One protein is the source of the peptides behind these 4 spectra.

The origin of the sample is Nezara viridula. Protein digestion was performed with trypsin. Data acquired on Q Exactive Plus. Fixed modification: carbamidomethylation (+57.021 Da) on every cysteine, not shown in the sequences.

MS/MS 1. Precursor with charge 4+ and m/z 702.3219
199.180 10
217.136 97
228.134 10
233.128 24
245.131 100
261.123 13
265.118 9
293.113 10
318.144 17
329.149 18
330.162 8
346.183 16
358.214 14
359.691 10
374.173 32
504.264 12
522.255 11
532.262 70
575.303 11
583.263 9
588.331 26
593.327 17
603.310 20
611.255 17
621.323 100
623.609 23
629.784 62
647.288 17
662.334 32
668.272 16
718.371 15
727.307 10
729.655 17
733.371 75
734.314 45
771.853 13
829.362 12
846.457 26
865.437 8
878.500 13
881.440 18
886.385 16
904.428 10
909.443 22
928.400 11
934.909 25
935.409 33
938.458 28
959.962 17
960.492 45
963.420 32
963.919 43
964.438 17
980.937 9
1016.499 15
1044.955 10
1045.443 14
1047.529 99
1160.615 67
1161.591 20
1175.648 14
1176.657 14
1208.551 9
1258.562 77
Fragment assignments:
y3 +GNR 346.18
y4 +W 532.26
y5 +D 647.29
y6 +S 734.31
y8 +GI 904.43
y11 +PPC 1258.56
y11(2+) 629.78
y13(2+) +FH 771.85
y14(2+) +D 829.36
y15(2+) +N 886.39
y16(2+) +P 934.91
y16(3+) 623.61
y17(2+) +G 963.42
y18(2+) +Y 1044.96
b4 522.26
b5 +V 621.32
b6 +P 718.37
b6(2+) 359.69
b7 +Y 881.44
b8 +G 938.46
b5-H2O 603.31
a5 593.33
internal-PYG 318.14
internal-PNDFH 611.26
y16(2+) 13C 935.41
y17(2+) 13C 963.92
Leading candidate: KYTEVPYGPNDFHPPCGISDWGNR - 0.99

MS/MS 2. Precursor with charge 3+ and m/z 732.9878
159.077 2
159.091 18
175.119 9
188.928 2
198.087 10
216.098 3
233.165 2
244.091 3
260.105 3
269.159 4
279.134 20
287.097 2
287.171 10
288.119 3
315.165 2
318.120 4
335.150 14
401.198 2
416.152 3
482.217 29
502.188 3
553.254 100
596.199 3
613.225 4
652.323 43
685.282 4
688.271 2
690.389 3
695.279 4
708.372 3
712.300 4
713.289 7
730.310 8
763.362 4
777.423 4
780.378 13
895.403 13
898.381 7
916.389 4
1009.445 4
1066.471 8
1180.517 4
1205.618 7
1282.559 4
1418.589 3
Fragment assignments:
y1 +R 175.12
y2 +C 335.15
y3 +F 482.22
y4 +A 553.25
y5 +V 652.32
y6 +Q 780.38
y7 +D 895.40
y8 +N 1009.45
y9 +G 1066.47
y10 +N 1180.52
b2 +GT 159.08
b3 +G 216.10
b4 +V 315.17
b7 +NDW 730.31
b8 +W 916.39
y2-NH3 318.12
y6-NH3 763.36
b3-H2O 198.09
b7-H2O 712.30
b7-NH3 713.29
b8-H2O 898.38
a4 287.17
internal-DQ 244.09
internal-GND 287.10
internal-NDW 416.15
W immonium 159.09
Leading candidate: GTGVNDWWTNGNDQVAFCR - 0.99

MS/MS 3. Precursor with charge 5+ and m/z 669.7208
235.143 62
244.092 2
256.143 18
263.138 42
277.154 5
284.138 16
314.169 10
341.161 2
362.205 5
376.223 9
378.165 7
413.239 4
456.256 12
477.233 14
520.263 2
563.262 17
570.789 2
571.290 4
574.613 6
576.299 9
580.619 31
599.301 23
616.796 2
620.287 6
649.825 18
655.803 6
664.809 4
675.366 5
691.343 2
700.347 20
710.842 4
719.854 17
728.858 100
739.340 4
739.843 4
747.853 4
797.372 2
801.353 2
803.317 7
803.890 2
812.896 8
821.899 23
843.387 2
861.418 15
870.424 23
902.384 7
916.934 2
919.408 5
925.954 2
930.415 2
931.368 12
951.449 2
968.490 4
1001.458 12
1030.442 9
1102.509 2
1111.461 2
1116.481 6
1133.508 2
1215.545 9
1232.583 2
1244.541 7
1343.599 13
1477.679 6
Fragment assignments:
y4 456.26
y9 968.49
y10(2+) +A 520.26
y11(2+) +T 570.79
y12(2+) +G 599.30
y13(2+) +T 649.83
y14(2+) +T 700.35
y15(2+) +G 728.86
y16(2+) +W 821.90
y17(2+) +P 870.42
y17(3+) 580.62
b2 +VY 263.14
b3 +V 362.21
b4 +D 477.23
b5 +V 576.30
b6 +V 675.37
b13 1477.68
b13(2+) 739.34
y14-H2O(2+) 691.34
y15-H2O(2+) 719.85
y16-H2O(2+) 812.90
y17-H2O(2+) 861.42
b15-NH3(2+) 843.39
a2 235.14
internal-DQ 244.09
internal-PW-CO 256.14
internal-PW 284.14
internal-VDV 314.17
internal-PWG 341.16
internal-YVD 378.17
internal-VDVV 413.24
b13(2+) 13C 739.84
Leading candidate: VYVDVVFNHMSADQPWGTTGTAGSRPDTHAK - 0.99

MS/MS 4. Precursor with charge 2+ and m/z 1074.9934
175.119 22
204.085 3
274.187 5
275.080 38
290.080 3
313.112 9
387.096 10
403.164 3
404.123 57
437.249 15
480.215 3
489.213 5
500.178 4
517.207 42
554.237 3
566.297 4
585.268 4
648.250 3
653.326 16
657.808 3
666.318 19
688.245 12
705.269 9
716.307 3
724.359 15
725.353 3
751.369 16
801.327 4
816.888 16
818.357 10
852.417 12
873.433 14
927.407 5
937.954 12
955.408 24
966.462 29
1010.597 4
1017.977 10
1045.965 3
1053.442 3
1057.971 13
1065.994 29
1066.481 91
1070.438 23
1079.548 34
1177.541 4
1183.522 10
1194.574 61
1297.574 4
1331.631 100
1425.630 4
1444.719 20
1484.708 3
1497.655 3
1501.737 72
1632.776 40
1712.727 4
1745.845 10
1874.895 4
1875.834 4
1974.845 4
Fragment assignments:
y1 +R 175.12
y2 +V 274.19
y3 +Y 437.25
y4 +E 566.30
y5 +S 653.33
y6 +A 724.36
y7 +Q 852.42
y8 +N 966.46
y9 +L 1079.55
y10 +D 1194.57
y11 +H 1331.63
y11(2+) 666.32
y12 +L 1444.72
y13 +G 1501.74
y13(2+) 751.37
y14 +M 1632.78
y14(2+) 816.89
y15 +L 1745.85
y15(2+) 873.43
y16 +E 1874.90
y16(2+) 937.95
y17(2+) +C 1017.98
b2 +NC 275.08
b3 +E 404.12
b4 +L 517.21
b5 +M 648.25
b6 +G 705.27
b7 +L 818.36
b8 +H 955.41
b9 +D 1070.44
b10 +L 1183.52
b11 +N 1297.57
b12 +Q 1425.63
b15 +ASE 1712.73
b17 +YV 1974.85
y10-NH3 1177.54
y11-NH3(2+) 657.81
y13-NH3 1484.71
b3-NH3 387.10
b4-NH3 500.18
b6-NH3 688.25
b7-NH3 801.33
a4 489.21
parent-H2O(2+) 1065.99
parent-NH3(2+) 1066.48
internal-CE 290.08
internal-CEL 403.16
Leading candidate: NCELMGLHDLNQASEYVR - 0.99

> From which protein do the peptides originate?
alpha-amylase (NEZAVI_LOCUS2885, A0A9P0EDS8).

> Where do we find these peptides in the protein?
VYVDVVFNHMSADQPWGTTGTAGSRPDTHAK (97-127), KYTEVPYGPNDFHPPCGISDWGNR (128-151), NCELMGLHDLNQASEYVR (156-173), GTGVNDWWTNGNDQVAFCR (387-405).

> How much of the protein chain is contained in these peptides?
Covered residues: 92/962 (10%).